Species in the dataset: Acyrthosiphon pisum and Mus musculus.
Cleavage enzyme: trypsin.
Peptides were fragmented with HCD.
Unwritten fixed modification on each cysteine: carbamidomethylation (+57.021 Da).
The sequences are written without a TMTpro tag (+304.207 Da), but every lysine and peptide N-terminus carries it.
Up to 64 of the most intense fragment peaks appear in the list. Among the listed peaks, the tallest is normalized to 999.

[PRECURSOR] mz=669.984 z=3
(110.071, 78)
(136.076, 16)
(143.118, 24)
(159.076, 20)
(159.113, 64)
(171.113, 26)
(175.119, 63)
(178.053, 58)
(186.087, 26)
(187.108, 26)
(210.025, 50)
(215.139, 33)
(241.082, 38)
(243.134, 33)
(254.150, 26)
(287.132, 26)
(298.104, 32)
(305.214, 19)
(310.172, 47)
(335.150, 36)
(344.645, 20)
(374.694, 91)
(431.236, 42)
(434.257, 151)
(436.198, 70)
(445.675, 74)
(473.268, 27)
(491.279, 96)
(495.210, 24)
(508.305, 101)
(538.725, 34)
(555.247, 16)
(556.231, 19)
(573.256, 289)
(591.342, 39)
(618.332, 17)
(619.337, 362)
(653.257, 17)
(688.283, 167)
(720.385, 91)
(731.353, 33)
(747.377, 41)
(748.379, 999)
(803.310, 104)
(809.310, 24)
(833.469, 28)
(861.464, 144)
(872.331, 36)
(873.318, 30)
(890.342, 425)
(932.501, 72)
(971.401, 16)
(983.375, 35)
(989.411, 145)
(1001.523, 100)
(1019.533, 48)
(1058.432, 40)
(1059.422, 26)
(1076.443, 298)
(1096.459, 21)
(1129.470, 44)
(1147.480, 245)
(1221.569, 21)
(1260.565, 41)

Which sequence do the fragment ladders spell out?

Neutral mass 2006.930 Da (precursor m/z 669.984, 3+).

Starting from water plus a proton (19.018), the y series reads from the C-terminus:
y1 175.119: +156.101 = R
y2 335.150: +160.031 = C(+57.02)
y3 436.198: +101.048 = T
y4 573.256: +137.058 = H
y5 688.283: +115.027 = D
y6 803.310: +115.027 = D
y7 890.342: +87.032 = S
y8 989.411: +99.069 = V
y9 1076.443: +87.032 = S
y10 1147.480: +71.037 = A
y11 1260.565: +113.085 = L/I
Subtracting the last y ion from MH+: 747.37 = a stretch that the mass alone does not identify

The b-ion series, read from the N-terminus, with a start of 1.007 (one proton):
b1 434.257: +433.250 = E with the terminal +304.21
b2 491.279: +57.022 = G
b3 619.337: +128.058 = Q
b4 748.379: +129.042 = E
b5 861.464: +113.085 = L/I
b6 932.501: +71.037 = A
b7 1019.533: +87.032 = S

Spectrum assigned to EGQELASVSDDHTCR (calc. 2006.929 Da). The mass differences alone cannot distinguish L from I.

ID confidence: near certain
Ions assigned:
immonium H 110.071
int(AS) 159.076
int(SV-CO) 159.113
y1 175.119
int(GQ) 186.087
int(SV) 187.108
int(EL-CO) 215.139
int(EL) 243.134
y4^2+ 287.132
intact tag 305.214
y2 335.150
y5^2+ 344.645
b1 434.257
y3 436.198
y7^2+ 445.675
b2-H2O 473.268
b2 491.279
y8^2+ 495.210
y9^2+ 538.725
y4-H2O 555.247
y4-NH3 556.231
y4 573.256
a3 591.342
b3 619.337
y5 688.283
a4 720.385
b4-NH3 731.353
b4 748.379
y6 803.310
a5 833.469
b5 861.464
y7-H2O 872.331
y7-NH3 873.318
y7 890.342
b6 932.501
y8-H2O 971.401
y8 989.411
b7-H2O 1001.523
b7 1019.533
y9-H2O 1058.432
y9-NH3 1059.422
y9 1076.443
y10-H2O 1129.470
y10 1147.480
y11 1260.565